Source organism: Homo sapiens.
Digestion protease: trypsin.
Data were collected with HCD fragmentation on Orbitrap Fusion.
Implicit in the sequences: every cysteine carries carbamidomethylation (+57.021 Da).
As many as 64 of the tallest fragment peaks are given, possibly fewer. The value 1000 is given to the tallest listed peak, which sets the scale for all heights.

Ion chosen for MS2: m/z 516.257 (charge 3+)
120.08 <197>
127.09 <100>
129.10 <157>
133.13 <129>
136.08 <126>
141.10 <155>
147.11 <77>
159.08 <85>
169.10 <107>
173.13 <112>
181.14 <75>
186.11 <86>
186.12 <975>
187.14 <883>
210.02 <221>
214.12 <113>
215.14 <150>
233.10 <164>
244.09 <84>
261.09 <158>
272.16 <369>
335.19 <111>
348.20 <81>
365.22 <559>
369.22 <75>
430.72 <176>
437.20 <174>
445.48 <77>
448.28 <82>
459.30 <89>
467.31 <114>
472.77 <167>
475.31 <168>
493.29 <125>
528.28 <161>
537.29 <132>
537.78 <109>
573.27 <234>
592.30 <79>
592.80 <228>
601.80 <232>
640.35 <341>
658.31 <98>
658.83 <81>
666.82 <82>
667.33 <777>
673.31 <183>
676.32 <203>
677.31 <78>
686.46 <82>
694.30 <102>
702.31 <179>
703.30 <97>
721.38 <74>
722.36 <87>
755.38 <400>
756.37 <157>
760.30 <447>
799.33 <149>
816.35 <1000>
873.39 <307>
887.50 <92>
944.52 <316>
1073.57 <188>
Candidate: NVMEEGK(+4)DFQPSR(+6)
Probability correct: 99%
Mods: a SILAC label on K7 and a heavy SILAC label on R13 | Explained intensity: 40% | From protein: Coatomer subunit beta' (COPB2, P35606) | Measured neutral mass: 1545.749 Da | Order not shown by the fragments: N1-V2, P11-S12
Peak identities: {"181.14": "y1 +R(+6)", "365.22": "y3 +PS", "493.29": "y4 +Q", "640.35": "y5 +F", "755.38": "y6 +D", "887.50": "y7 +K(+4)", "944.52": "y8 +G", "472.77": "y8(2+)", "1073.57": "y9 +E", "537.29": "y9(2+)", "601.80": "y10(2+) +E", "667.33": "y11(2+) +M", "214.12": "b2 +NV", "348.20": "y3-NH3", "528.28": "y9-H2O(2+)", "592.80": "y10-H2O(2+)", "658.31": "y11-H2O(2+)", "186.12": "a2", "120.08": "immonium F"}